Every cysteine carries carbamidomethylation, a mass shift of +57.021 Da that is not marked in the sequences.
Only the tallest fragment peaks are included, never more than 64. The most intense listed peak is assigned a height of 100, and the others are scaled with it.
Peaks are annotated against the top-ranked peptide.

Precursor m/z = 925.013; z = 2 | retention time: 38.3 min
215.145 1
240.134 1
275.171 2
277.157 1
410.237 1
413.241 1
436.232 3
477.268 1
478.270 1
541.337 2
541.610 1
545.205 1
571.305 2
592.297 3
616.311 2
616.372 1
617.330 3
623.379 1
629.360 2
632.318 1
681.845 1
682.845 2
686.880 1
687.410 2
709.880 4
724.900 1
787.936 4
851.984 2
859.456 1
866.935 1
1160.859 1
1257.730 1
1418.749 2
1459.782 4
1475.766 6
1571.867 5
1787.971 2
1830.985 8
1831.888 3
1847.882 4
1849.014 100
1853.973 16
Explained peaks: 275.171 = y2 +KQ | 616.372 = y5 +Q[+0.9840]IV | 687.410 = y6 +A | 1257.730 = y11 | 629.360 = y11^2 | 686.880 = y12^2 +D | 1459.782 = y13 +S | 277.157 = b2 +YI | 477.268 = b4 +LS | 592.297 = b5 +D | 617.330 = b11^2 | 681.845 = b12^2 +Q[+0.9840] | 1475.766 = b13 +I | 787.936 = b14^2 +V | 851.984 = b15^2 +K | 1849.014 = precursor
Sequence: YILSDNTQKVAQ[+0.9840]IVKQ
Chance of being right: 0.98
Molecular formula: C82H137N21O27
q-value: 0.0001
Observed mass: 1848.011 Da

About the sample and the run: The sample was sourced from Chryseobacterium nematophagum. Recorded for this sample: material: culture supernatant (secreted proteins); genotype: wild type; time: overnight culture; extract: TCA precipitation. Digestion enzyme: trypsin. The experiment used timsTOF HT as its mass spectrometer.